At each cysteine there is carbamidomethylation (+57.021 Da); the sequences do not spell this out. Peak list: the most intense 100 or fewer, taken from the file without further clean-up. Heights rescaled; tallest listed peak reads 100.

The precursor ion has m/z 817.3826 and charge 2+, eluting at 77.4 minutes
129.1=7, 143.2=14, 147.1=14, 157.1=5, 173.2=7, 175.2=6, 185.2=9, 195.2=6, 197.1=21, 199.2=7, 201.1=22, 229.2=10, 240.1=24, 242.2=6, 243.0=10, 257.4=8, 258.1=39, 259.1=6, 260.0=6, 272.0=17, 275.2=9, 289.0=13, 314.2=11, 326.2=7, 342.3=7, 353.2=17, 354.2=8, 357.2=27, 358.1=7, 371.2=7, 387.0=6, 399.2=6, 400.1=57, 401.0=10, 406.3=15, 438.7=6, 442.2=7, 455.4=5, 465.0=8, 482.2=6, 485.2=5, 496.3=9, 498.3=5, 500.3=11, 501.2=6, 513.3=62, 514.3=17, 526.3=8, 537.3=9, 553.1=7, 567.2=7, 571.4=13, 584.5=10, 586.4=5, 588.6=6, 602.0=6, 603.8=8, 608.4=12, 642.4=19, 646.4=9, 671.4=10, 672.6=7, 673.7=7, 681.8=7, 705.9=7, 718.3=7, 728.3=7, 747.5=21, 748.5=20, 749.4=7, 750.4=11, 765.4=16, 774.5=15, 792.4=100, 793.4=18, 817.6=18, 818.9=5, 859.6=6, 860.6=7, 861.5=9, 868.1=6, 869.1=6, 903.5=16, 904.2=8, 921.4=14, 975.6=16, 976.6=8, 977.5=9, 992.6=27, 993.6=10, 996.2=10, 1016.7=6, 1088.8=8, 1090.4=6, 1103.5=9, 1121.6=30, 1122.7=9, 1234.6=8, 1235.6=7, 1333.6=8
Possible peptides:
  [Carbamyl]-VEQLEAEPSAMMQK (prob. 0.90)
Modifications: carbamylation on the N-terminus
Molecular formula: C67H112N18O25S2
Theoretical neutral mass: 1632.7487 Da
Precursor mass error: +1.2 ppm
Explained intensity: 46%
Bonds covered: 12 of 13
Protein match: Small ribosomal subunit protein bS6 (rpsF, A9W8G4)
Stretches of unproven order: P8-S9
Ion assignments: 129.1 is y1-H2O, 143.2 is b1, 147.1 is y1, 258.1 is y2-NH3, 272.0 is b2, 275.2 is y2, 400.1 is b3, 401.0 is b3 isotope, 406.3 is y3, 485.2 is a4, 496.3 is b4-NH3, 513.3 is b4, 514.3 is b4 isotope, 537.3 is y4, 608.4 is y5, 642.4 is b5, 774.5 is y7-H2O, 792.4 is y7, 793.4 is y7 isotope, 903.5 is y8-H2O, 921.4 is y8, 992.6 is y9, 993.6 is y9 isotope, 1103.5 is y10-H2O, 1121.6 is y10, 1122.7 is y10 isotope, 1234.6 is y11, 1235.6 is y11 isotope

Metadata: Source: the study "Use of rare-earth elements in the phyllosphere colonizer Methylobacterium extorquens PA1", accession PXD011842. The sample was obtained from Methylorubrum extorquens PA1. Recorded for this sample: strain: PA1; material: bacterial cells. Proteolytic enzyme: trypsin. For these measurements the instrument was Orbitrap Fusion and fragmentation was done by HCD. Fragment masses are of low resolution, good to about 0.5 m/z.